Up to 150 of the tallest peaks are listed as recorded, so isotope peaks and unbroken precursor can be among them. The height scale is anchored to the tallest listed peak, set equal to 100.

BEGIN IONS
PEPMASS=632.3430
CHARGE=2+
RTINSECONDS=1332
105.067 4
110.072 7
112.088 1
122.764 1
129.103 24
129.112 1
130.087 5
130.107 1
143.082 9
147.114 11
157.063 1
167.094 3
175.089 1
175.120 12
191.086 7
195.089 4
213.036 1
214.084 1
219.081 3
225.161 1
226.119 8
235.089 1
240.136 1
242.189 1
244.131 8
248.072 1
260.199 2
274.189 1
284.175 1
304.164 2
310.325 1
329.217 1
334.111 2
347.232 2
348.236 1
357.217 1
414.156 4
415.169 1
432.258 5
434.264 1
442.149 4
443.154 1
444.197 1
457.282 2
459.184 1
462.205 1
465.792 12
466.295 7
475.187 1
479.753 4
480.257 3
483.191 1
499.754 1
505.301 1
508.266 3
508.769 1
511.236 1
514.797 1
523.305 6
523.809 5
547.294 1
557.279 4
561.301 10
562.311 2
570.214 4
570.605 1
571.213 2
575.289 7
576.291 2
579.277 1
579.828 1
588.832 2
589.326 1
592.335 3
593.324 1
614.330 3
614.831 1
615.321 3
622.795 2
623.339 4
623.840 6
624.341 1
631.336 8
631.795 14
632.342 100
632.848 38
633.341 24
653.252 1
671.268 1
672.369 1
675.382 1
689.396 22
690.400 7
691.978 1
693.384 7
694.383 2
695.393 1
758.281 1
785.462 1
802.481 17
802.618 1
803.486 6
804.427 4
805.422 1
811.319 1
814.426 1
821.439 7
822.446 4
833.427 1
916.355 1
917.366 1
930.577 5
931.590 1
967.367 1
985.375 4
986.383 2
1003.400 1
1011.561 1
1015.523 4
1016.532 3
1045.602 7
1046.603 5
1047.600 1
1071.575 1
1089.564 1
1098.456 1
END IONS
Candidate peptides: {"SMDKLKEKER": "very high"}
Calculated mass: 1262.6653 Da
Cleavages seen: 9 of 9
From protein: Arginine--tRNA ligase, cytoplasmic (RARS1, P54136)
Position in protein: 473-482
Taxon: Homo sapiens
Measured neutral mass: 1262.671 Da
Residues the ladder does not order: none
What each peak is: y1 = 175.12, y2 = 304.16, y3 = 432.26, y4 = 561.30, y5 = 689.40, y6 = 802.48, y7 = 930.58, y7(2+) = 465.79, y8 = 1045.60, y8(2+) = 523.31, y9(2+) = 588.83, b2 = 219.08, b3 = 334.11, b4 = 462.21, b5 = 575.29, b9 = 1089.56, y5-17 = 672.37, y6-17 = 785.46, y7-17(2+) = 457.28, y8-17(2+) = 514.80, y9-18(2+) = 579.83, b4-18 = 444.20, b5-18 = 557.28, a2 = 191.09, a5 = 547.29, p-18(2+) = 623.34, p(2+) = 632.34, int. KL = 242.19, int. DK = 244.13, int. DKL = 357.22, imm. R-17 = 112.09, y7(2+) iso1 = 466.30, y8(2+) iso1 = 523.81, b5 iso1 = 576.29, p(2+) iso1 = 632.85, y5 iso1 = 690.40, y6 iso1 = 803.49, y8 iso1 = 1046.60, y8 iso2 = 1047.60

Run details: Material from Homo sapiens was analysed. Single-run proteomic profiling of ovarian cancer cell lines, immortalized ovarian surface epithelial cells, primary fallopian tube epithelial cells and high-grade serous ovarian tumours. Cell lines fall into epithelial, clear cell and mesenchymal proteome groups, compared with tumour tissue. Sample conditions: material: cell line; strain: IOSE397. The sample was digested using trypsin. How were the ions fragmented? By HCD.